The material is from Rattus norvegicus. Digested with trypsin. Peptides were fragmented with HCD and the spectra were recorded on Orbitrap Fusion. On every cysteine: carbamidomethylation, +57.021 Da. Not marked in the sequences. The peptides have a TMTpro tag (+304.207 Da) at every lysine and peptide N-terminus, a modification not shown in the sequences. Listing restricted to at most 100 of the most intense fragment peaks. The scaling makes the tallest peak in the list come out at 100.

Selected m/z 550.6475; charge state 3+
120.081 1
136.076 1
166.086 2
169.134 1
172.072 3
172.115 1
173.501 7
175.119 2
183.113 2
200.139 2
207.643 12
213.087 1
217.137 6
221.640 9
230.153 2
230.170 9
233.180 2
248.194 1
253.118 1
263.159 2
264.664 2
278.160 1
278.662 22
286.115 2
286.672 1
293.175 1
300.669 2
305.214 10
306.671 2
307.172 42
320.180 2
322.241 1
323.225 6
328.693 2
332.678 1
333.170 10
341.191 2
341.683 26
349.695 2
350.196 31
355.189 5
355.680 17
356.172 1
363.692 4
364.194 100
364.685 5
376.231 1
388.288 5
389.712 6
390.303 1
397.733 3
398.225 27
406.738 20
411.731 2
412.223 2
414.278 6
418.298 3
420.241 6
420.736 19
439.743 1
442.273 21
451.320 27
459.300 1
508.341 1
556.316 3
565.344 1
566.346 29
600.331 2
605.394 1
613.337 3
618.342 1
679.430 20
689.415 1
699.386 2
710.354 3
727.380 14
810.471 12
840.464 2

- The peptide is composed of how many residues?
  Residue count: 9.

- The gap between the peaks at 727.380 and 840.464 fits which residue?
  Taking the difference yields 113.084, in agreement with leucine or isoleucine (L/I), residue mass 113.084.

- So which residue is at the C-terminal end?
  Lysine, i.e. K.

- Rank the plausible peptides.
  HNGNIMLDK
Confidence in the match: 99%

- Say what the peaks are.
  172.07 = int. NG, 221.64 = b1++, 278.66 = b2++, 286.12 = int. NGN, 305.21 = tag ion, 307.17 = b3++, 355.19 = b4-H2O++, 355.68 = b4-NH3++, 364.19 = b4++, 411.73 = b5-H2O++, 412.22 = b5-NH3++, 414.28 = a1+, 420.74 = b5++, 442.27 = b1+, 451.32 = y1+, 556.32 = b2+, 566.35 = y2+, 613.34 = b3+, 679.43 = y3+, 699.39 = a4+, 710.35 = b4-NH3+, 727.38 = b4+, 810.47 = y4+, 840.46 = b5+

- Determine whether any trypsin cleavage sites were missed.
  Count: 0.

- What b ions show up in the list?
  b1, b2, b3, b4 and b5.

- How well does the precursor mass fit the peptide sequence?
  The theoretical value, m/z 550.6478, yields a relative error of -0.6 ppm.